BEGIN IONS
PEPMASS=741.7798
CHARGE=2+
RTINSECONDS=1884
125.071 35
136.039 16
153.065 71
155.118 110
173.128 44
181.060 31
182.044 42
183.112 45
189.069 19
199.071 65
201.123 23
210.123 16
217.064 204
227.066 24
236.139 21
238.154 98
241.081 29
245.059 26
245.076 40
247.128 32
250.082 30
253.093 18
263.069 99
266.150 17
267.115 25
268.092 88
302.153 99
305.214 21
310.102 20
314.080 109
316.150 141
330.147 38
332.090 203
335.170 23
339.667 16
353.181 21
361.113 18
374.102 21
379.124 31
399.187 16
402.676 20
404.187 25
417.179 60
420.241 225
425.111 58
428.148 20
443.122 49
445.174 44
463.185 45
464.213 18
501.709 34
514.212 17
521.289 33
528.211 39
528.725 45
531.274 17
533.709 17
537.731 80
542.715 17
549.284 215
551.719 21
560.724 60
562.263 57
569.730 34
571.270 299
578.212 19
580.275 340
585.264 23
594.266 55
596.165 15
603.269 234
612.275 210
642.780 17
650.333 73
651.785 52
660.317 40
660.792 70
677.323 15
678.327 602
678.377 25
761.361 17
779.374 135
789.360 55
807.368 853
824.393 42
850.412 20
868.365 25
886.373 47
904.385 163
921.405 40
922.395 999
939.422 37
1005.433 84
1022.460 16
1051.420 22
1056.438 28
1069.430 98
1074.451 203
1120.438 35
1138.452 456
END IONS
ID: (tmtpro)-DEEEDM(ox)S(ph)LD (prob. 99%)
Modifications: a TMTpro tag on the N-terminus, oxidation on M6 and phosphorylation on S7 | Elemental formula: C49[13C]7H89N10[15N]2O30PS | Precursor mass error: +0.6 ppm | Bond coverage: 7 of 8 | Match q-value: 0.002 | From protein: Proteasomal ubiquitin receptor ADRM1 (ADRM1, Q16186) | Location: 399-407 | Observed mass: 1481.545 Da
Annotated peaks: internal-ED-18 at 227.066, internal-ED at 245.076, y2 at 247.128, internal-DM(ox) at 263.069, intact tag at 305.214, y3-98 at 316.150, b1 at 420.241, y4-98 at 463.185, a2 at 521.289, b2-18 at 531.274, b2 at 549.284, y5-98 at 578.212, a3 at 650.333, b3-18 at 660.317, b3 at 678.327, a4 at 779.374, b4-18 at 789.360, b4 at 807.368, b5-18 at 904.385, b5 at 922.395, b6-64 at 1005.433, b6-18 at 1051.420, b6 at 1069.430, b7-98 at 1138.452

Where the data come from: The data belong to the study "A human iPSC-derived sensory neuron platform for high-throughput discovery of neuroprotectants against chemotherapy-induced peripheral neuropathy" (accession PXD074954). Organism(s): Homo sapiens. Sample details: run type: fraction series; extract: Fe-NTA phosphopeptide enrichment; fraction: 15. Digestion of the proteins employed trypsin. How were the spectra acquired? On Orbitrap Ascend, using HCD.